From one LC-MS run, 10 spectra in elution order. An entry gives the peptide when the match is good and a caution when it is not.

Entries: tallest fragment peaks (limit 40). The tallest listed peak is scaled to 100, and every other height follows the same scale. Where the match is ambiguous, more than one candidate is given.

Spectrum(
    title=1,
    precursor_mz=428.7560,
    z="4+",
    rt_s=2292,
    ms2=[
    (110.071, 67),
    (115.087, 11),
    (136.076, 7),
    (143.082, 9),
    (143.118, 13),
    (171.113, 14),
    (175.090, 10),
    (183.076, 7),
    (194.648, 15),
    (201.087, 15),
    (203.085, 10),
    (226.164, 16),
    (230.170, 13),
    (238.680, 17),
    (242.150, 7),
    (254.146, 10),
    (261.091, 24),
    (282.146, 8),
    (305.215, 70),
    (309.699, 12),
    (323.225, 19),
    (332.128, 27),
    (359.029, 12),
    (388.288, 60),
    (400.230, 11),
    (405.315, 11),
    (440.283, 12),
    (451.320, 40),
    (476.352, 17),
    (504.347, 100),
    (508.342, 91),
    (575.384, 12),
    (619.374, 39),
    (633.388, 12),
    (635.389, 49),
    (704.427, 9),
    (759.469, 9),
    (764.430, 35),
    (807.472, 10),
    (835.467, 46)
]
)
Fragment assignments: [(451.320, "y(1)"), (226.164, "y(1)++"), (508.342, "y(2)"), (504.347, "b(2)"), (635.389, "b(3)"), (764.430, "b(4)"), (835.467, "b(5)"), (619.374, "y(3)-NH3"), (405.315, "a(1)"), (476.352, "a(2)"), (807.472, "a(5)"), (115.087, "int. AA-CO"), (143.082, "int. AA"), (143.118, "int. AV-CO"), (171.113, "int. AV"), (175.090, "int. AM-CO"), (183.076, "int. EA-H2O"), (201.087, "int. EA"), (203.085, "int. AM"), (242.150, "int. AVA"), (261.091, "int. ME"), (332.128, "int. AME"), (305.215, "whole tag")]
ID: K[TMTpro]AMEAVAAQGK[TMTpro] - fairly confident

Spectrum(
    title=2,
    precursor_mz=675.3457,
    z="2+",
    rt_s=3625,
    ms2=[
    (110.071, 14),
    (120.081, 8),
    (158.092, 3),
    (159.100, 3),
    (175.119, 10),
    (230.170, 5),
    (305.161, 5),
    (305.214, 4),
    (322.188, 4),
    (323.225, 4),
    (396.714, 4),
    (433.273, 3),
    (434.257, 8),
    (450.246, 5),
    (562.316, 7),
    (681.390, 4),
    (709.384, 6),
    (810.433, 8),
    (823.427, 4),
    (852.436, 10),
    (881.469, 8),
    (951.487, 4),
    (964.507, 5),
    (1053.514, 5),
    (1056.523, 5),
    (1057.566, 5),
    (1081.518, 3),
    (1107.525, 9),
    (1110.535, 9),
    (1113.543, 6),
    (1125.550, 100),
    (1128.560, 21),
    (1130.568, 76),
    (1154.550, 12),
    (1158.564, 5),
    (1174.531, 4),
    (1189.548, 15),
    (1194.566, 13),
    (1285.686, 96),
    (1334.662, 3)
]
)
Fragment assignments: [(175.119, "y(1)"), (322.188, "y(2)"), (434.257, "b(1)"), (562.316, "b(2)"), (709.384, "b(3)"), (810.433, "b(4)"), (881.469, "b(5)"), (158.092, "y(1)-NH3"), (305.161, "y(2)-NH3"), (852.436, "y(7)-CH4SO"), (964.507, "b(6)-CH4SO"), (681.390, "a(3)"), (120.081, "immonium F"), (305.214, "whole tag")]
ID: [TMTpro]-EQFTAM[Oxidation]FR - fairly confident

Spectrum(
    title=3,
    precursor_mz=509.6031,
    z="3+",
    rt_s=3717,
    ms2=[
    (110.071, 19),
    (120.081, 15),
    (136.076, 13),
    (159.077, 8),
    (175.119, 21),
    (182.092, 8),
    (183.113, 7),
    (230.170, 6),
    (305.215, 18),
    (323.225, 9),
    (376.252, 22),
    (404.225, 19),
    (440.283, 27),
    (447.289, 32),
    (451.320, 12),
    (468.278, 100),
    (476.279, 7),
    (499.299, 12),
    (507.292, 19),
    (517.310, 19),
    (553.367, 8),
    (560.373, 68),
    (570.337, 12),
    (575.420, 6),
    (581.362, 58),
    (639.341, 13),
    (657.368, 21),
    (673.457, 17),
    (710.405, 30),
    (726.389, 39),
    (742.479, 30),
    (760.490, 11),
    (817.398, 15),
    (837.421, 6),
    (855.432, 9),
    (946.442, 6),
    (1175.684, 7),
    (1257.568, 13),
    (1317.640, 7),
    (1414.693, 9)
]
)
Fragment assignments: [(175.119, "y(1)"), (404.225, "y(3)"), (517.310, "y(4)"), (657.368, "y(6)"), (817.398, "y(7)"), (946.442, "y(8)"), (468.278, "b(1)"), (581.362, "b(2)"), (710.405, "b(3)"), (499.299, "y(4)-H2O"), (570.337, "y(5)-H2O"), (440.283, "a(1)"), (553.367, "a(2)"), (136.076, "immonium Y"), (305.215, "whole tag")]
ID: [TMTpro]-YLEC[Carbamidomethyl]S[Dehydrated]ALTQR - leaning; or [TMTpro]-YLEC[Carbamidomethyl]SALT[Dehydrated]QR - doubtful
The peaks do not settle the modification site.

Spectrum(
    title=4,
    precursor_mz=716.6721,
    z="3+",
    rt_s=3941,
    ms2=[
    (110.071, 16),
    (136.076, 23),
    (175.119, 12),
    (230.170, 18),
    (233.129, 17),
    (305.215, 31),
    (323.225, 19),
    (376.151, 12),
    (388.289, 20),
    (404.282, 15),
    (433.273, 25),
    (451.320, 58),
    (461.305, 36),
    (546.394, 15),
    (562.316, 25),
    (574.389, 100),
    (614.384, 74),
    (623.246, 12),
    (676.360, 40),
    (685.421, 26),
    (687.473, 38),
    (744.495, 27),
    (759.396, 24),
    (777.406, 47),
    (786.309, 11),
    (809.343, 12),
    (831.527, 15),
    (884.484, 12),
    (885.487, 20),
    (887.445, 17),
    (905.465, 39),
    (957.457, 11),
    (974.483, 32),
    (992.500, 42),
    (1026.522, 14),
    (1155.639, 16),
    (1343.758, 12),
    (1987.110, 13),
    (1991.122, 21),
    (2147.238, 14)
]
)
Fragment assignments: [(175.119, "y(1)"), (623.246, "y(5)"), (786.309, "y(6)"), (404.282, "b(1)"), (461.305, "b(2)"), (574.389, "b(3)"), (687.473, "b(4)"), (744.495, "b(5)"), (831.527, "b(6)"), (809.343, "y(7)-CH4SO"), (546.394, "a(3)"), (136.076, "immonium Y"), (305.215, "whole tag")]
ID: [TMTpro]-VGLIGSC[Carbamidomethyl]TNS[Dehydrated]SYEDM[Oxidation]GR - doubtful; or [TMTpro]-VGLIGSC[Carbamidomethyl]TNSS[Dehydrated]YEDM[Oxidation]GR - doubtful; or [TMTpro]-VGLIGSC[Carbamidomethyl]T[Dehydrated]NSSYEDM[Oxidation]GR - doubtful
The peaks do not settle the modification site.

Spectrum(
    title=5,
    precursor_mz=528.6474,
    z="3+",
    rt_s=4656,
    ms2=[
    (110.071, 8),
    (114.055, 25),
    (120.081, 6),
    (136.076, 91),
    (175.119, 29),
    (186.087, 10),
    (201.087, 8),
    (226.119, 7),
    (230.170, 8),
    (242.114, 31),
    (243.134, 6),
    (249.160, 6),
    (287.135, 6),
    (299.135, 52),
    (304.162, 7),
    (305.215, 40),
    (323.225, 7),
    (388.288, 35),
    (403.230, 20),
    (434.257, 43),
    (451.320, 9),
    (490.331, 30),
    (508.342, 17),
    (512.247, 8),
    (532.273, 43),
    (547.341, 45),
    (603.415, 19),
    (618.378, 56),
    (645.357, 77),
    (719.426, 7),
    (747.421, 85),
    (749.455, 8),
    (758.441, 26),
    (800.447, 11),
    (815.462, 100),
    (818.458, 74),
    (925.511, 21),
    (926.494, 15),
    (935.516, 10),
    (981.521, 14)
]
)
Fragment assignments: none
ID: no peptide assigned

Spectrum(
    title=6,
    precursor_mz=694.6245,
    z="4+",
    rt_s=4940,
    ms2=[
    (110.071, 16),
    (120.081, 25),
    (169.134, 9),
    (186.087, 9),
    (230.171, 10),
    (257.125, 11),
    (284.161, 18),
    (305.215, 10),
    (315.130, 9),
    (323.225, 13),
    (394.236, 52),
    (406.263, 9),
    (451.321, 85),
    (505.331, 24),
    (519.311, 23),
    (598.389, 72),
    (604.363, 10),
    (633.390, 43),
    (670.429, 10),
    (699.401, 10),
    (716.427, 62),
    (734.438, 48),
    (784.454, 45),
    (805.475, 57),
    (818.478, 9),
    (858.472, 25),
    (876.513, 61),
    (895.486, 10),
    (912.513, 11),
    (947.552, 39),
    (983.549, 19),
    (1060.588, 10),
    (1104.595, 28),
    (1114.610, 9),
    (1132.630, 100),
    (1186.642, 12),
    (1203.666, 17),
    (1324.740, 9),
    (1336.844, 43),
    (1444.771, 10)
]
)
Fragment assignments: [(451.321, "y(1)"), (598.389, "y(2)"), (784.454, "y(4)"), (912.513, "y(5)"), (983.549, "y(6)"), (406.263, "b(1)"), (505.331, "b(2)"), (633.390, "b(3)"), (734.438, "b(4)"), (805.475, "b(5)"), (876.513, "b(6)"), (947.552, "b(7)"), (1132.630, "b(9)"), (1203.666, "b(10)"), (895.486, "y(5)-NH3"), (716.427, "b(4)-H2O"), (1114.610, "b(9)-H2O"), (1186.642, "b(10)-NH3"), (1444.771, "b(13)-H2O"), (186.087, "int. AN"), (257.125, "int. AAN"), (315.130, "int. AQN[Deamidated]"), (120.081, "immonium F"), (305.215, "whole tag")]
ID: [TMTpro]-TVQTAAANAASTAATSAAQN[Deamidated]AFK[TMTpro] - fairly confident

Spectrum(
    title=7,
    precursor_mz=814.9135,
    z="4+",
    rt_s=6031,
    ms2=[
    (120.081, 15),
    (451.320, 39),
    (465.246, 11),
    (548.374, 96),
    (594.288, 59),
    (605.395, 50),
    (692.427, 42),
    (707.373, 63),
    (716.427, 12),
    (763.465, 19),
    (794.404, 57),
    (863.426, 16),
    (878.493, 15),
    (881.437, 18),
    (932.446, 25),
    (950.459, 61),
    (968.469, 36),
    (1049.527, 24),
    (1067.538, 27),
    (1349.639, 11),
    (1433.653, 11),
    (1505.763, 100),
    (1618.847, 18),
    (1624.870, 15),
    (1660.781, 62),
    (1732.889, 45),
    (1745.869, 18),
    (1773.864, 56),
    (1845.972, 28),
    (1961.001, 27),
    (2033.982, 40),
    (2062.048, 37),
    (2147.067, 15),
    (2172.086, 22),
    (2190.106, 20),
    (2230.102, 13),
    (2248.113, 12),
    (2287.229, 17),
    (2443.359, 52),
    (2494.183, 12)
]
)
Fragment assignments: [(451.320, "y(1)"), (548.374, "y(2)"), (605.395, "y(3)"), (692.427, "y(4)"), (763.465, "y(5)"), (878.493, "y(6)"), (1961.001, "y(15)"), (2062.048, "y(16)"), (2190.106, "y(17)"), (465.246, "b(1)"), (594.288, "b(2)"), (707.373, "b(3)"), (794.404, "b(4)"), (881.437, "b(5)"), (968.469, "b(6)"), (1067.538, "b(7)"), (1433.653, "b(10)"), (1660.781, "b(12)"), (1773.864, "b(13)"), (2033.982, "b(15)"), (2147.067, "b(16)"), (2248.113, "b(17)"), (2494.183, "b(19)"), (2172.086, "y(17)-H2O"), (863.426, "b(5)-H2O"), (950.459, "b(6)-H2O"), (1049.527, "b(7)-H2O"), (2230.102, "b(17)-H2O"), (1745.869, "a(13)")]
ID: [TMTpro]-C[Carbamidomethyl]ELSSSVQTDINLPYLTMDASGPK[TMTpro], carrying a sodium ion in place of a proton (+21.982 Da) at an undetermined site - fairly confident

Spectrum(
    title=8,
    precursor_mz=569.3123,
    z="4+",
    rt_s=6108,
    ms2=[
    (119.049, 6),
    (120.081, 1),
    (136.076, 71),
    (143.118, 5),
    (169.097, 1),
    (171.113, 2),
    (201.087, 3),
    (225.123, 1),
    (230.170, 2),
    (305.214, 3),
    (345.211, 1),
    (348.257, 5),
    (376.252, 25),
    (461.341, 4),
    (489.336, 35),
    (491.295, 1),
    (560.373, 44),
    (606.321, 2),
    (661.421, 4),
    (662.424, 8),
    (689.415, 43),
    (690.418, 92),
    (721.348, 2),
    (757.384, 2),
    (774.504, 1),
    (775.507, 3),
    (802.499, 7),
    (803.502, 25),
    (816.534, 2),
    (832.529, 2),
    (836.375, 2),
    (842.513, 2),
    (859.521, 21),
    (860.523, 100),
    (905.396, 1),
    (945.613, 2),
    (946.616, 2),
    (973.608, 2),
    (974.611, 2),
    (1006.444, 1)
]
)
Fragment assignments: [(757.384, "y(7)"), (376.252, "b(1)"), (489.336, "b(2)"), (560.373, "b(3)"), (689.415, "b(4)"), (802.499, "b(5)"), (859.521, "b(6)"), (348.257, "a(1)"), (461.341, "a(2)"), (661.421, "a(4)"), (774.504, "a(5)"), (143.118, "int. LG-CO"), (169.097, "int. PA"), (171.113, "int. LG"), (201.087, "int. AE"), (136.076, "immonium Y"), (305.214, "whole tag")]
ID: [TMTpro]-AIAELGIYPAVDPLDS[Dehydrated]TSR - doubtful; or [TMTpro]-AIAELGIYPAVDPLDSTS[Dehydrated]R - doubtful; or [TMTpro]-AIAELGIYPAVDPLDST[Dehydrated]SR - doubtful
The peaks do not settle the modification site.

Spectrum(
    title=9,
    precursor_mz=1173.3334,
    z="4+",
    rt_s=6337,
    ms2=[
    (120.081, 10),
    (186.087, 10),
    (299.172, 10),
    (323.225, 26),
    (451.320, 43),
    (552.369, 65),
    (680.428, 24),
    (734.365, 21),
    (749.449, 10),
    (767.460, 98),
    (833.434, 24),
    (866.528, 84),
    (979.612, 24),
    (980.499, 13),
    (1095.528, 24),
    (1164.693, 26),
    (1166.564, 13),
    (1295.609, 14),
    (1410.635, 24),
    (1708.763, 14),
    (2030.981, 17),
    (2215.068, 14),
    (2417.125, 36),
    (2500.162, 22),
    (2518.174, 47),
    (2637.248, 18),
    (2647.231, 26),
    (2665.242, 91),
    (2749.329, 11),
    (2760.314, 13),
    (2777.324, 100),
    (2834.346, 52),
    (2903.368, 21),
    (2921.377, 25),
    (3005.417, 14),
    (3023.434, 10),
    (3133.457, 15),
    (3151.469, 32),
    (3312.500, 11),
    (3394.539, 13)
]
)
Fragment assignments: [(451.320, "y(1)"), (552.369, "y(2)"), (680.428, "y(3)"), (767.460, "y(4)"), (866.528, "y(5)"), (979.612, "y(6)"), (1164.693, "y(8)"), (2030.981, "b(16)"), (2215.068, "b(18)"), (2417.125, "b(20)"), (2518.174, "b(21)"), (2665.242, "b(22)"), (3023.434, "b(26)"), (3312.500, "b(28)"), (749.449, "y(4)-H2O"), (2500.162, "b(21)-H2O"), (2647.231, "b(22)-H2O"), (2760.314, "b(23)-H2O"), (3005.417, "b(26)-H2O"), (2637.248, "a(22)"), (186.087, "int. GQ"), (299.172, "int. LGQ"), (120.081, "immonium F")]
ID: [TMTpro]-Q[Ammonia-loss]PLQFHVFDAEDGATSPSSDTFLGSTEC[Carbamidomethyl]TLGQIVSQTK[TMTpro] - doubtful; or [TMTpro]-QPLQ[Ammonia-loss]FHVFDAEDGATSPSSDTFLGSTEC[Carbamidomethyl]TLGQIVSQTK[TMTpro] - doubtful
The peaks do not settle the modification site.

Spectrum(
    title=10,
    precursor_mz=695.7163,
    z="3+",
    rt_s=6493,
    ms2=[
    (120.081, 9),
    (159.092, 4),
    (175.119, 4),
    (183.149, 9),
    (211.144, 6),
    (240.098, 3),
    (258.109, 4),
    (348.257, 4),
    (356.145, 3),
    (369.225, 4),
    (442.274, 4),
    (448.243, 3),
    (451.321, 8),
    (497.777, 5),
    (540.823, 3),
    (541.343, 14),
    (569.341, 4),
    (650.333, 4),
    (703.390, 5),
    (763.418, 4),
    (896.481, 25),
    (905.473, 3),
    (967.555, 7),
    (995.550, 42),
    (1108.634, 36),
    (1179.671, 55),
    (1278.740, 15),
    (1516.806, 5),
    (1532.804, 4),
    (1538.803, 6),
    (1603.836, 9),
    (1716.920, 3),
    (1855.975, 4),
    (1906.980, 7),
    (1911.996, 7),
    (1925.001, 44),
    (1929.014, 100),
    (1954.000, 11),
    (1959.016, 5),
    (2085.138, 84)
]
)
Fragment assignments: none
ID: unidentified

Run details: Species: Rattus norvegicus. Sample conditions: material: hippocampus; time: young adult (8 weeks old at start); tmt mix: ethanol gavage and water gavage rats; fraction: 2. Enzyme used for proteolysis: trypsin. Instrument for these spectra: Q Exactive HF.